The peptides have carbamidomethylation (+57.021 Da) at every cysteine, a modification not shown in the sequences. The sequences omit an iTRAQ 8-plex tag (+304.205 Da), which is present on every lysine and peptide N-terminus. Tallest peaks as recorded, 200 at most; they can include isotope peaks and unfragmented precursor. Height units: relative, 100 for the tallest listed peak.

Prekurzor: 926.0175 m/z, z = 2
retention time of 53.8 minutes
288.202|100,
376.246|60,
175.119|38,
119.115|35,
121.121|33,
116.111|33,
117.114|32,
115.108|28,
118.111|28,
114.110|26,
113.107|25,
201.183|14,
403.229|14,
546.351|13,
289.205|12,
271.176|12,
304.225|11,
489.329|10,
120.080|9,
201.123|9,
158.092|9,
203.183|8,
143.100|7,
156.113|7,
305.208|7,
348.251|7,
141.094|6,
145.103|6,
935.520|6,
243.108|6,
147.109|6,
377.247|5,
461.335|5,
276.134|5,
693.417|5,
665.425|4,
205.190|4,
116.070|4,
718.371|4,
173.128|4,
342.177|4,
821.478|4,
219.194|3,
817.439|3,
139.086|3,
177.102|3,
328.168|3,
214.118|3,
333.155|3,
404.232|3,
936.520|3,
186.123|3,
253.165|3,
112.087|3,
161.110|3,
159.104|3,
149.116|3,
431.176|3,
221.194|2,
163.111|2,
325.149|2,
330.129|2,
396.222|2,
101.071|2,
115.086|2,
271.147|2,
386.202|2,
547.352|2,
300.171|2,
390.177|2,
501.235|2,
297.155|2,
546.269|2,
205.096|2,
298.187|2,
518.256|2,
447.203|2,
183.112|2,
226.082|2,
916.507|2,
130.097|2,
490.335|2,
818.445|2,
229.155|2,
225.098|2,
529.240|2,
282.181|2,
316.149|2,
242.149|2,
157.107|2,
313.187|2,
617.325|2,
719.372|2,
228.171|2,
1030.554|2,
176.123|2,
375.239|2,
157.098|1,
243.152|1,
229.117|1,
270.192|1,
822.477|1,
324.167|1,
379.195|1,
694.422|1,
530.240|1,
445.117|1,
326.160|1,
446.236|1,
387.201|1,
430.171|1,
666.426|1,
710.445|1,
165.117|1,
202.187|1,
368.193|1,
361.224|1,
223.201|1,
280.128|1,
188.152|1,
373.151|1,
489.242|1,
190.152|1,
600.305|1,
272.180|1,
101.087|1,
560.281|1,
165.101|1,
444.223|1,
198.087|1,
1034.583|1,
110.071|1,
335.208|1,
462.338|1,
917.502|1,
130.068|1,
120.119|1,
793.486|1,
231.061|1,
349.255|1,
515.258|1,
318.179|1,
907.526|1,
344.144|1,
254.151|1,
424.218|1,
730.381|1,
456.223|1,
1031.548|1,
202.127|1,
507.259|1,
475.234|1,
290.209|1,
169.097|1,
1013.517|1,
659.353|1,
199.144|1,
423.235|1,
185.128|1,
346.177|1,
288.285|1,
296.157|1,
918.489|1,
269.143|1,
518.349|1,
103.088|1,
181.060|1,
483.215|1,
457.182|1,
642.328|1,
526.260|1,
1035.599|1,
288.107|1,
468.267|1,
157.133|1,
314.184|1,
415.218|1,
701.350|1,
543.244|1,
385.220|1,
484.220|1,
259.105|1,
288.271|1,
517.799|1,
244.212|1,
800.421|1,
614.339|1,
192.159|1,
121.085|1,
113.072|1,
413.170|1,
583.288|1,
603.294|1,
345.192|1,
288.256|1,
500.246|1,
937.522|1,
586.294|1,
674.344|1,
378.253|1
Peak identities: y1 +R (175.119), y2 +L (288.202), y3 +D (403.229), y4 +D (518.256), y5 +V (617.325), y6 +T (718.371), y7 +V (817.439), y8 +V (916.507), y9 +N (1030.554), b1 +A (376.246), b2 +L (489.329), b3 +G (546.351), b4 +F (693.417), b5 +Q (821.478), b6 +N (935.520), b7 +V (1034.583), y1-H2O (157.107), y1-NH3 (158.092), y2-H2O (270.192), y2-NH3 (271.176), y3-H2O (385.220), y3-NH3 (386.202), y4-H2O (500.246), y4-NH3 (501.235), y5-NH3 (600.305), y6-NH3 (701.350), y7-NH3 (800.421), y9-NH3 (1013.517), y9-NH3²⁺ (507.259), b6-NH3 (918.489), a1 (348.251), a2 (461.335), a4 (665.425), a5 (793.486), a6 (907.526), VT-CO internal (173.128), GF-CO internal (177.102), VT-H2O internal (183.112), NV-CO internal (186.123), VV internal (199.144), VT internal (201.123), GF internal (205.096), NV internal (214.118), DL internal (229.117), DD internal (231.061), QN internal (243.108), FQ internal (276.134), NVV internal (313.187), TVD internal (316.149), LGF internal (318.179), VDD internal (330.129), GFQ internal (333.155), QNV internal (342.177), DDL internal (344.144), FQN internal (390.177), VTVD internal (415.218), TVDD internal (431.176), LGFQ internal (446.236), GFQN internal (447.203), FQNV internal (489.242), imm(Q) (101.071), imm(R-NH3) (112.087), tag ion (305.208), reporter ion (113.107), reporter ion (114.110), reporter ion (115.108), reporter ion (116.111), reporter ion (117.114), reporter ion (118.111), reporter ion (119.115), reporter ion (120.119), reporter ion (121.121), y1 isotope (176.123), VT internal isotope (202.127), y2-NH3 isotope (272.180), NVV internal isotope (314.184), a1 isotope (349.255), b1 isotope (377.247), b1 2nd isotope (378.253), y3-NH3 isotope (387.201), y3 isotope (404.232), a2 isotope (462.338), b2 isotope (490.335), b3 isotope (547.352), a4 isotope (666.426), b4 isotope (694.422), y6 isotope (719.372), y7 isotope (818.445), b5 isotope (822.477), y8 isotope (917.502), b6 isotope (936.520), b6 2nd isotope (937.522), y9 isotope (1031.548), b7 isotope (1035.599)
Rank 1: ALGFQNVVTVDDLR (very high)
Mods: only the fixed ones | Mass error: -0.0 ppm | Intensity explained: 76% | Bond coverage: 13 of 13 | Protein match: Haloacid dehalogenase like hydrolase domain containing 5 (Hdhd5, D3ZQB6) | Protein positions: 190-203 | Precursor neutral mass: 1850.020 Da | Residues the ladder does not order: none

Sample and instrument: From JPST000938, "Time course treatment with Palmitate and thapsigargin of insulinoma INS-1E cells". Biological source: Rattus rattus. Experimental condition: material: INS-1E insulinoma cells; strain: INS-1E. Proteolysis was carried out with trypsin. Which instrument and fragmentation? LTQ Orbitrap Velos and HCD.